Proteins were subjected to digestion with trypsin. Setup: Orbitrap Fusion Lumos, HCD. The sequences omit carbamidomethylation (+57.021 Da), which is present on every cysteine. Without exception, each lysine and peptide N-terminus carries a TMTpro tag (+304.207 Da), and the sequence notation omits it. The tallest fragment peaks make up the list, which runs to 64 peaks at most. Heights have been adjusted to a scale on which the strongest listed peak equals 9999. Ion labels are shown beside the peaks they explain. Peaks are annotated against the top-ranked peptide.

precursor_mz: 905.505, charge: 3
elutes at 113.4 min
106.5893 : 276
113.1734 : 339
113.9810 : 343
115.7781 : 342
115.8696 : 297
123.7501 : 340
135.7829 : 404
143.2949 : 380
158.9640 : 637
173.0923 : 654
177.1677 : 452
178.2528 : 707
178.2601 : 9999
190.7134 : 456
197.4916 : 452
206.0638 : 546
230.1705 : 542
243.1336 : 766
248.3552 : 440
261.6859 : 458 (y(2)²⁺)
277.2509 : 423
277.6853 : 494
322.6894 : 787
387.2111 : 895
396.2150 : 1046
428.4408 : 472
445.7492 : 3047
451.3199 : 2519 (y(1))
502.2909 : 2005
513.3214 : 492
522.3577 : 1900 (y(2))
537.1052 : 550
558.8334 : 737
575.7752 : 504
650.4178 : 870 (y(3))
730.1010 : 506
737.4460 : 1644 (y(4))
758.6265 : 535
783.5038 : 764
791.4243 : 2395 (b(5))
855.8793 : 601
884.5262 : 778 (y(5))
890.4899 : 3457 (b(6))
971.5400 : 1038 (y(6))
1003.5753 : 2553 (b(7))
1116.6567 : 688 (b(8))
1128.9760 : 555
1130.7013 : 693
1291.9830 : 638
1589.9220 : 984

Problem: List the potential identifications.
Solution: AQASEVLLEELQQSFSQAK
Match probability: 99%
Lower-ranked matches: none in contention